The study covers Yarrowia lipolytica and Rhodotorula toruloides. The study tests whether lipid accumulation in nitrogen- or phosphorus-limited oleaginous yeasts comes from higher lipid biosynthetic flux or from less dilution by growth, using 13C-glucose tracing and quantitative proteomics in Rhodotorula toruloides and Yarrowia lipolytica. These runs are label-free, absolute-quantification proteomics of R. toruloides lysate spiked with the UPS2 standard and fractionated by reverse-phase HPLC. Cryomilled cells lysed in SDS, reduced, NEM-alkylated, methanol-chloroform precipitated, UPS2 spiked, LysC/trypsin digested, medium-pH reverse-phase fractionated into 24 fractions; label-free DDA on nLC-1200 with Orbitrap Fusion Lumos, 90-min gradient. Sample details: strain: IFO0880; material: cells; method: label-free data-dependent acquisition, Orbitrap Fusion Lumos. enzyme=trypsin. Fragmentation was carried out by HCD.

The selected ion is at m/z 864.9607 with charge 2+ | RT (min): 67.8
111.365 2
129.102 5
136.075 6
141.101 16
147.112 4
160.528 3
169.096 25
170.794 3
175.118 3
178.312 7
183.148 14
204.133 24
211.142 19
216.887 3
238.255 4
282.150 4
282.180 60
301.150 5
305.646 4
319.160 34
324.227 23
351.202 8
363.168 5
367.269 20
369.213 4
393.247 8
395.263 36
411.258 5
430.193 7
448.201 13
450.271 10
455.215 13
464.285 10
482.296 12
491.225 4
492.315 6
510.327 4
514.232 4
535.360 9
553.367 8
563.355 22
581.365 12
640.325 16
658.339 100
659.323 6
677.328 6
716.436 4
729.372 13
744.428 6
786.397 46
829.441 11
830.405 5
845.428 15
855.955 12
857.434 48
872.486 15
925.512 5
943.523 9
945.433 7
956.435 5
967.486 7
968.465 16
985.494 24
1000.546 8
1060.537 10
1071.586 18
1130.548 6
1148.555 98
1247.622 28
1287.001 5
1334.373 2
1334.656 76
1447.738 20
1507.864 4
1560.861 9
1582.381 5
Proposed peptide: APLLSVYQAGAPLEN[+0.9840]GK (secure, 99%)
Modifications: deamidation on N15; Chemical formula: C78H125N19O25; Theoretical neutral mass: 1727.9094 Da; Precursor error: -1.5 ppm; Backbone bonds with an ion: 15 of 16; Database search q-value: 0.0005; Stretches of unproven order: P12-L13
Peak assignments: 129.102 is y1-H2O; 136.075 is imm Y; 141.101 is a2; 147.112 is y1; 169.096 is b2; 183.148 is internal-PL-CO; 204.133 is y2; 211.142 is internal-PL; 282.180 is b3; 301.150 is y3-H2O; 319.160 is y3; 324.227 is internal-PLL; 367.269 is a4; 395.263 is b4; 411.258 is internal-PLLS; 430.193 is y4-H2O; 448.201 is y4; 455.215 is internal-PLEN[+0.9840]; 464.285 is b5-H2O; 482.296 is b5; 510.327 is internal-PLLSV; 553.367 is a6; 563.355 is b6-H2O; 581.365 is b6; 640.325 is y6-H2O; 658.339 is y6; 659.323 is y13-NH3++; 716.436 is a7; 729.372 is y7; 744.428 is b7; 786.397 is y8; 829.441 is y16++; 855.955 is precursor-H2O++; 857.434 is y9; 872.486 is b8; 925.512 is b9-H2O; 943.523 is b9; 967.486 is y10-H2O; 968.465 is y10-NH3; 985.494 is y10; 1000.546 is b10; 1071.586 is b11; 1130.548 is y11-H2O; 1148.555 is y11; 1247.622 is y12; 1334.656 is y13; 1447.738 is y14